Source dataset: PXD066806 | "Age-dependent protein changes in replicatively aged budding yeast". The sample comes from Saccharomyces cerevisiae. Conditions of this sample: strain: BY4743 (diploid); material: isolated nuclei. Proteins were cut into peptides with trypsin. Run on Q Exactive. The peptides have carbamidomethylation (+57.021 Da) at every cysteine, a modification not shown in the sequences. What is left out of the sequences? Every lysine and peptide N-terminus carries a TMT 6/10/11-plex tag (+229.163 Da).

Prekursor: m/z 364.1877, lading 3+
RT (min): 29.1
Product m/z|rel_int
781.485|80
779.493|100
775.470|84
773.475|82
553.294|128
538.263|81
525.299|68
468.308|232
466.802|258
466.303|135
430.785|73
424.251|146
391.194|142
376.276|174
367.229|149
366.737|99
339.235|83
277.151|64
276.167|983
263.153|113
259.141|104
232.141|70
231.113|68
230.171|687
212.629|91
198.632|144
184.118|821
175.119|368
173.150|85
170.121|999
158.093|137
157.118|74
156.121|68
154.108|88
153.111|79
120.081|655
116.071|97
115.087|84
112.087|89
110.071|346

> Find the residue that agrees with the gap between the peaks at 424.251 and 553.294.
Between the peaks lies a gap of 129.043, matching glutamate (E), for which the residue mass is 129.043.

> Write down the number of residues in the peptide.
7 residues.

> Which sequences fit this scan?
HGEFDTR, probability 99%

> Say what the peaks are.
m/z 110.07: imm. H
m/z 112.09: imm. R-NH3
m/z 120.08: imm. F
m/z 158.09: y1-NH3+
m/z 175.12: y1+
m/z 184.12: b1++
m/z 212.63: b2++
m/z 230.17: tag ion
m/z 259.14: y2-NH3+
m/z 276.17: y2+
m/z 277.15: b3++
m/z 339.24: a1+
m/z 367.23: b1+
m/z 391.19: y3+
m/z 424.25: b2+
m/z 525.30: a3+
m/z 538.26: y4+
m/z 553.29: b3+

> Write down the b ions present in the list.
b1, b2 and b3.

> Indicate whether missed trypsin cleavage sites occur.
No missed sites.